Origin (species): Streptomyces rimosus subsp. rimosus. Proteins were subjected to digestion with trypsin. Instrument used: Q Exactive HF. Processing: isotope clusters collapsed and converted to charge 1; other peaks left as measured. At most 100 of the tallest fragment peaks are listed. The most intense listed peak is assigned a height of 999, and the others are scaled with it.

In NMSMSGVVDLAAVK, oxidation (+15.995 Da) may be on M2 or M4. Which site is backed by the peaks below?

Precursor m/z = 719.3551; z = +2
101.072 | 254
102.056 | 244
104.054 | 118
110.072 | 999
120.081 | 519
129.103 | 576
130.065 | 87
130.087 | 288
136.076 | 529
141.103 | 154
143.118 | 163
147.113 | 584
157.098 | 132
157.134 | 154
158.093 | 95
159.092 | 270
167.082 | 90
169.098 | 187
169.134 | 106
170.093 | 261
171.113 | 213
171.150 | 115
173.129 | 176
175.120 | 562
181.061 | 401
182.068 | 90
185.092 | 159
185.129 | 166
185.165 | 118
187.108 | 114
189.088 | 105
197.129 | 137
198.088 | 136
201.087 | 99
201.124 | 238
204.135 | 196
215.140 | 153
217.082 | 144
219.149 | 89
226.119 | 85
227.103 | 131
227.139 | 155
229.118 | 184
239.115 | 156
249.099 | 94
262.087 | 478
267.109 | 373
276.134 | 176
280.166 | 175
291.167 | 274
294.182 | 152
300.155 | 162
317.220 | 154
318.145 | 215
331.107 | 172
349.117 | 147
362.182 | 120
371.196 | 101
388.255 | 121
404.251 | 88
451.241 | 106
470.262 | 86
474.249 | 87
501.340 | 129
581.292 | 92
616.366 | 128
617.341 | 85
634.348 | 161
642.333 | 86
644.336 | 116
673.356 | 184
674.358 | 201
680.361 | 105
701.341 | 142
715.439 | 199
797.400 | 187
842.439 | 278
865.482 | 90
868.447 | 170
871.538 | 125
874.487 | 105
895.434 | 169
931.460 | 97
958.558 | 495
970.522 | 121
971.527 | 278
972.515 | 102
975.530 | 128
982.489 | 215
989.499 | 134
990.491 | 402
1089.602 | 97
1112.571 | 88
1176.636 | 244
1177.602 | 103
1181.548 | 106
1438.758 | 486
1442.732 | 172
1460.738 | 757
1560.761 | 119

The site of modification is M2; the peptide is NM(ox)SMSGVVDLAAVK. b2 at 262.087, b3 at 349.117 and y12 at 1176.636 can be explained by M2 but not by M4.

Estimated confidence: almost certain
Labelled peaks:
104.054 imm(M)
129.103 y1-H2O
130.087 y1-NH3
147.113 y1
198.088 b2-CH4SO
262.087 b2
317.220 y3
331.107 b3-H2O
349.117 b3
388.255 y4
501.340 y5
616.366 y6
715.439 y7
871.538 y9
958.558 y10
1089.602 y11
1176.636 y12